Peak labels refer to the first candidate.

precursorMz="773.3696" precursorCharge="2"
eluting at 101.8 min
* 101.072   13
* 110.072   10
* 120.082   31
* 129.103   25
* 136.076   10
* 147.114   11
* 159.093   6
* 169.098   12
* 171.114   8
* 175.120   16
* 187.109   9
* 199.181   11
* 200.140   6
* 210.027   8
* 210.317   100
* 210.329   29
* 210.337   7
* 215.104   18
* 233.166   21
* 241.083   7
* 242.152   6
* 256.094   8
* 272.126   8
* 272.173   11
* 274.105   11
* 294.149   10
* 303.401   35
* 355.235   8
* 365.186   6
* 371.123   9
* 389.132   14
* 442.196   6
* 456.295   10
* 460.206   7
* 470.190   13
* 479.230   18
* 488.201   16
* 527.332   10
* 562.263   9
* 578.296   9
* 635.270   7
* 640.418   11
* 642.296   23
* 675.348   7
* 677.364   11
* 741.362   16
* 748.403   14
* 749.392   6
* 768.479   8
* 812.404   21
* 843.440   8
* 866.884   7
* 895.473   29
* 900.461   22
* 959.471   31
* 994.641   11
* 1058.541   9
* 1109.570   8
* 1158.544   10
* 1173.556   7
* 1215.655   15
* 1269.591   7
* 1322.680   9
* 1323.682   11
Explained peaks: 147.114 (y1), 294.149 (y2), 365.186 (y3), 479.230 (y4), 642.296 (y5), 741.362 (y6), 812.404 (y7), 959.471 (y8), 1058.541 (y9), 1173.556 (y10), 215.104 (b2), 272.126 (b3), 488.201 (b5), 129.103 (y1-H2O), 578.296 (y5-CH4SO), 677.364 (y6-CH4SO), 748.403 (y7-CH4SO), 895.473 (y8-CH4SO), 1109.570 (y10-CH4SO), 470.190 (b5-H2O), 187.109 (a2), 460.206 (a5), 256.094 (internal DGT-H2O), 274.105 (internal DGT), 389.132 (internal DGTD), 120.082 (F immonium), 136.076 (Y immonium)
Match: VDGTDVFAVYNAM[Oxidation]K (very strong)
Calculated monoisotopic mass: 1544.7181 Da
Precursor mass error: +4.2 ppm
Explained intensity: 44%
Cleavages seen: 12 of 13
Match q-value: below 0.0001
Source protein: 2-oxoisovalerate dehydrogenase subunit alpha (Bckdha, Q9VHB8)
Residues: 292-305
Protein's organism: Drosophila melanogaster
Observed mass: 1544.725 Da
Probable co-eluting peptide: FIQEEGPALDWNK (2+), giving 562.263 (y4), 675.348 (y5), 843.440 (y7), 900.461 (y8), 1158.544 (y10)

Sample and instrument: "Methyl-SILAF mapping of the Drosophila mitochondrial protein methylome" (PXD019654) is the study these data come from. Source organism: Drosophila melanogaster. Larvae grown on holidic food with light or isotope-labelled serine; total larval proteins reduced, alkylated, trypsin-digested, desalted on C18; LC-MS/MS on Q Exactive HF. The digestion used trypsin. Method used for fragmentation: HCD.